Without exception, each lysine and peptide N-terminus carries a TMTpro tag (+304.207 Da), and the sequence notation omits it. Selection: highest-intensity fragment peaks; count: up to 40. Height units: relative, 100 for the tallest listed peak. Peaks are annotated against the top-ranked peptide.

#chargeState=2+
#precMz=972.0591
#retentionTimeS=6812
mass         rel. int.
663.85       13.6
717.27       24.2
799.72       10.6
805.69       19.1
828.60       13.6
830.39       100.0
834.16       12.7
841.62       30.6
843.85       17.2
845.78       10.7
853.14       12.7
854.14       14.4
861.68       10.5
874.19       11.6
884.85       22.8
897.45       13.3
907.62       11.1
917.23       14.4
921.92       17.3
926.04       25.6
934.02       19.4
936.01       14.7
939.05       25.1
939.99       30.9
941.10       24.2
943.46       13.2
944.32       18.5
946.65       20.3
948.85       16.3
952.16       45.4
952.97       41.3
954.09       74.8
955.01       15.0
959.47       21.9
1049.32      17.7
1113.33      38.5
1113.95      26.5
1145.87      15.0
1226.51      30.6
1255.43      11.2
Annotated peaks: b5+ (830.39), y11+ (1113.33), y12+ (1226.51), b4+ (717.27)
Top hit: SLLVIPNTLAVNAAQD (0.35)
Precursor neutral mass: 1942.104 Da

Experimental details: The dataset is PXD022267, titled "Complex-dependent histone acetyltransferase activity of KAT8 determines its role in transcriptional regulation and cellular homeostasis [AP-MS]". The sample comes from Homo sapiens. Sample conditions: strain: THP-1; material: cells, anti-FLAG immunoprecipitate; treatment: anti-FLAG pull-down; mixed bait: parental, FLAG-KANSL2, FLAG-KANSL3, FLAG-KAT8. Digestion was done with trypsin. Acquisition details: instrument Orbitrap Fusion Lumos, fragmentation CID. The fragment scans are low resolution (about ±0.5 m/z).